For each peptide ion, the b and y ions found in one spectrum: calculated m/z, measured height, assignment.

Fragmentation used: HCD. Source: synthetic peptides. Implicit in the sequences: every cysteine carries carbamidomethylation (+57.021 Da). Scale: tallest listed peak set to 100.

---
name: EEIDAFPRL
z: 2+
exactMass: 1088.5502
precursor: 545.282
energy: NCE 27
mz_array: [259.092,288.203,372.177,385.256,416.240,487.203,532.324,558.241,603.361,718.388,831.472,960.515]
intensity_array: [38,3,3,56,6,2,49,2,49,100,42,1]
assignment: ["b2","y2","b3","y3","y7²⁺","b4","y4","b5","y5","y6","y7","y8"]

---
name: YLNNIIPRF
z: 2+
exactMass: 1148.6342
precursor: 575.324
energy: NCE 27
mz_array: [166.086,277.155,391.198,419.240,437.251,492.785,505.241,532.324,618.325,645.408,759.451,873.494,984.562,986.578]
intensity_array: [82,21,6,65,3,9,12,56,12,26,21,74,100,6]
assignment: ["y1","b2","b3","y3","y7²⁺","b8²⁺","b4","y4","b5","y5","y6","y7","b8","y8"]

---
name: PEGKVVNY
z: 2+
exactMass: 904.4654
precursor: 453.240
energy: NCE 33
mz_array: [182.081,227.103,284.124,296.124,305.682,340.192,362.703,395.193,412.219,511.287,610.356,622.356,679.377,724.399,808.420]
intensity_array: [100,64,21,40,16,55,9,9,57,59,54,5,43,11,34]
assignment: ["y1","b2","b3","y2","b6²⁺","y6²⁺","b7²⁺","y3","b4","b5","b6","y5","y6","b7","y7"]

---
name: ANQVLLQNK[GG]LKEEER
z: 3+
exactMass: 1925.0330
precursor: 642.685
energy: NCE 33
mz_array: [175.119,186.087,304.162,314.146,413.214,433.204,523.285,526.298,562.247,580.307,644.336,690.342,700.878,757.420,803.426,806.954,870.984,1159.607,1287.665]
intensity_array: [17,16,7,28,8,10,6,3,17,13,24,21,65,100,15,39,9,12,6]
assignment: ["y1","b2","y2","b3","b4","y3","y7²⁺","b5","y4","y8²⁺","y9²⁺","y5","y10²⁺","y11²⁺","y6","y12²⁺","y13²⁺","y8","y9"]

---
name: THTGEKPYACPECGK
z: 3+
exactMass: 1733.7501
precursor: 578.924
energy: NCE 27
mz_array: [147.113,204.134,239.114,295.634,340.162,364.165,375.649,457.722,493.241,526.226,541.226,573.256,590.260,605.273,654.321,686.304,698.305,748.829,750.291,766.319,794.830,817.359,821.328,984.391,1081.444]
intensity_array: [1,3,48,1,7,6,2,3,3,3,10,79,21,5,3,3,22,100,8,1,2,1,8,4,16]
assignment: ["y1","y2","b2","y5²⁺","b3","y3","y6²⁺","b8²⁺","b9²⁺","b5","y9²⁺","b10²⁺","y5","y10²⁺","b6","b12²⁺","y12²⁺","y13²⁺","y6","b13²⁺","b14²⁺","y14²⁺","y7","y8","y9"]

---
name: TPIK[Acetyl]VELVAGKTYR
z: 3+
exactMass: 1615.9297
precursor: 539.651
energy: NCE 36
mz_array: [175.119,199.108,284.166,312.192,312.677,338.182,348.195,355.708,397.730,439.230,454.272,482.297,518.793,567.325,568.327,581.366,624.346,653.380,695.383,709.922,710.408,758.448,794.452,823.492,907.536,1036.579,1135.647,1305.753]
intensity_array: [10,11,3,5,11,5,26,2,8,27,6,15,5,9,12,16,64,20,100,8,37,4,34,12,19,28,21,3]
assignment: ["y1","b2","y4²⁺","b3","y5²⁺","y2","y6²⁺","b6²⁺","y7²⁺","y3","y8²⁺","b4","y9²⁺","y4","y10²⁺","b5","y5","y11²⁺","y6","y12²⁺","b6","y13²⁺","y7","b7","y8","y9","y10","y11"]

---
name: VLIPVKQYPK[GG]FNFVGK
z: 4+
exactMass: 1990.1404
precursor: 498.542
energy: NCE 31
mz_array: [147.113,204.134,213.160,303.203,326.244,450.271,477.264,525.790,555.975,564.314,593.670,607.322,711.382,735.399,778.519,784.933,833.459,953.520,1050.573,1213.636,1341.695]
intensity_array: [7,35,72,14,5,13,1,35,100,13,8,4,15,17,2,8,36,3,8,3,1]
assignment: ["y1","y2","b2","y3","b3","y4","y7²⁺","y8²⁺","y13³⁺","y5","y14³⁺","y9²⁺","y6","y11²⁺","b7","y12²⁺","y13²⁺","y7","y8","y9","y10"]

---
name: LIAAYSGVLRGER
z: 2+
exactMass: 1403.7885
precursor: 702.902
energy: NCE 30
mz_array: [175.119,227.175,298.213,361.183,369.250,393.733,518.780,554.299,589.817,630.368,646.359,676.366,786.458,873.490,1036.553,1044.620,1107.591,1178.628,1230.684]
intensity_array: [100,71,58,25,25,8,4,21,67,8,25,4,12,21,25,12,12,29,62]
assignment: ["y1","b2","b3","y3","b4","y7²⁺","y9²⁺","y10²⁺","y11²⁺","y5","y12²⁺","b7","y7","y8","y9","b10","y10","y11","b12"]

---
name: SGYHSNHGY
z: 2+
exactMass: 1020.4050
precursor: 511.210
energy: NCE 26
mz_array: [145.061,182.081,239.103,308.124,357.651,376.162,392.162,420.673,439.183,445.183,467.694,490.204,532.215,577.237,646.258,714.295,783.317,840.338,877.359]
intensity_array: [2,19,31,5,56,9,52,100,31,26,17,8,5,47,7,45,25,7,6]
assignment: ["b2","y1","y2","b3","y6²⁺","y3","b7²⁺","b8²⁺","y7²⁺","b4","y8²⁺","y4","b5","y5","b6","y6","b7","b8","y7"]

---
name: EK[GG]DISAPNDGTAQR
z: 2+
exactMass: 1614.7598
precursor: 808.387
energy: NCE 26
mz_array: [175.119,303.178,372.188,374.215,475.262,487.215,532.284,600.299,647.311,687.331,743.866,758.368,761.354,858.406,929.444,1016.476,1084.491,1129.560,1244.587]
intensity_array: [4,2,12,4,1,9,15,9,4,6,4,19,3,100,31,60,3,13,24]
assignment: ["y1","y2","b2","y3","y4","b3","y5","b4","y6","b5","y13²⁺","b6","y7","y8","y9","y10","b9","y11","y12"]